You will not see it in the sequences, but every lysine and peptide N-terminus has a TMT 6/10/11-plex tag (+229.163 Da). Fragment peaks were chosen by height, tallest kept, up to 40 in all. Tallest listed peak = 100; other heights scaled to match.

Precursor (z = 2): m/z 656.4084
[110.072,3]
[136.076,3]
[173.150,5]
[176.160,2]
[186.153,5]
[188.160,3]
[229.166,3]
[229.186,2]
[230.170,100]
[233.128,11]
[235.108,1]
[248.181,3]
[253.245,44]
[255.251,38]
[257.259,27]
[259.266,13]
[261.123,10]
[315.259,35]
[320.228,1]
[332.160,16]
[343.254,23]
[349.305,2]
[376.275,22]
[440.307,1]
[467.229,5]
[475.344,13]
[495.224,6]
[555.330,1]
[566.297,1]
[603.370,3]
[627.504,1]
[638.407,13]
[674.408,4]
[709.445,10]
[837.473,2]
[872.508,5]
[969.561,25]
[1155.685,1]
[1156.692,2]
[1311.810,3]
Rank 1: IPYAYVK (secure)
PTMs: only the fixed ones; Formula: C59[13C]8H104N10[15N]2O14; Calculated mass: 1310.8004 Da; Precursor error: +1.4 ppm; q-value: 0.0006; Neutral mass: 1310.802 Da; Order taken from the database: none
Peaks accounted for: [(230.170, "cleaved tag"), (315.259, "a1"), (969.561, "y6"), (343.254, "b1"), (376.275, "y1"), (332.160, "internal PYA"), (475.344, "y2"), (638.407, "y3"), (709.445, "y4"), (495.224, "internal PYAY"), (872.508, "y5"), (674.408, "b4"), (136.076, "Imm-Y"), (603.370, "b3"), (1311.810, "precursor"), (837.473, "b5"), (440.307, "b2")]

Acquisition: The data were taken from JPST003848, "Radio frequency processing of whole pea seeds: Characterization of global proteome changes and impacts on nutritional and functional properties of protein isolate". This one is from Lathyrus oleraceus subsp. oleraceus. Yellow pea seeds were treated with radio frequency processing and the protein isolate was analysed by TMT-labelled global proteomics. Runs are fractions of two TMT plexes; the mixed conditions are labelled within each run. Conditions of this sample: material: seed protein isolate. Protease for the digest: trypsin. What were the spectra measured on? Q Exactive.